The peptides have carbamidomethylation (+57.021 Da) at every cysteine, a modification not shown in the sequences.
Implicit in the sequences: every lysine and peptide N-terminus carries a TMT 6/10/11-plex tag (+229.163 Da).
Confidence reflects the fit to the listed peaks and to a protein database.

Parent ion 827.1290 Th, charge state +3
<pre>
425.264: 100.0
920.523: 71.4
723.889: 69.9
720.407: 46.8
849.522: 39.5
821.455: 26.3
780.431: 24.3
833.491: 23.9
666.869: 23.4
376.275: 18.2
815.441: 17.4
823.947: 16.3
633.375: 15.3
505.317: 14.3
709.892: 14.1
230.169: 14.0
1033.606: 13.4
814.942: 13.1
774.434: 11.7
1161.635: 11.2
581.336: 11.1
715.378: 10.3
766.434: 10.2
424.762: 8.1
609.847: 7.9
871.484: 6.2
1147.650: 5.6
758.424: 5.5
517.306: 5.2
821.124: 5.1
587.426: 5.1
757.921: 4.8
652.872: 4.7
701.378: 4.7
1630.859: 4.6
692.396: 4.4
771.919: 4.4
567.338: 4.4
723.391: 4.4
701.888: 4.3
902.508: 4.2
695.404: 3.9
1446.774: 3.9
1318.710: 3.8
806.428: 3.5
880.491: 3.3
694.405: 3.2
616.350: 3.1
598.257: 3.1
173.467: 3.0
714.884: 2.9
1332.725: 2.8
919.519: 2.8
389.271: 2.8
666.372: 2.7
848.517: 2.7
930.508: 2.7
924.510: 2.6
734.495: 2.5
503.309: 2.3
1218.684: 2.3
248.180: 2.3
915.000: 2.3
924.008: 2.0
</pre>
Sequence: KFDPSQGNNISLSQEK (high, 99%)
Mods: only the fixed ones | Monoisotopic mass: 2478.3687 Da | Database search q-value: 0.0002 | Protein match: Putative GTP-binding protein (CTHT_0004810, G0RXZ2) | Protein positions: 200-215
What each peak is:
cleaved tag: 230.169
y1: 376.275
b3(2+): 425.264
y2: 505.317
b5(2+): 517.306
b6(2+): 581.336
b1: 587.426
internal-PSQGNN: 598.257
b7(2+): 609.847
y3-17: 616.350
y3: 633.375
b8(2+): 666.869
b9-18(2+): 714.884
b9-17(2+): 715.378
y4: 720.407
b9(2+): 723.889
b2: 734.495
b10-17(2+): 771.919
b10(2+): 780.431
b11-18(2+): 814.942
b11-17(2+): 815.441
p-18(3+): 821.124
p-17(3+): 821.455
b11(2+): 823.947
y5: 833.491
b3: 849.522
b12-18(2+): 871.484
b12(2+): 880.491
y6-18: 902.508
b13-18(2+): 915.000
y6: 920.523
b13(2+): 924.008
b13(2+)+i: 924.510
b5: 1033.606
y8: 1147.650
b7: 1218.684
y10: 1318.710
b8: 1332.725
b9: 1446.774
y13: 1630.859

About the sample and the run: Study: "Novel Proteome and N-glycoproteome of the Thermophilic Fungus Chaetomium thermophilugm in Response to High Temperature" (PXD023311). The analysed material came from Thermochaetoides thermophila. Recorded for this sample: strain: CGMCC 3.17990; material: mycelium; medium: CCM medium; time: 3 days growth; temperature: 30, 50 and 55 °C mixed in one TMT set; fraction: 9. Digestion protease: trypsin. Acquired on Q Exactive Plus with HCD.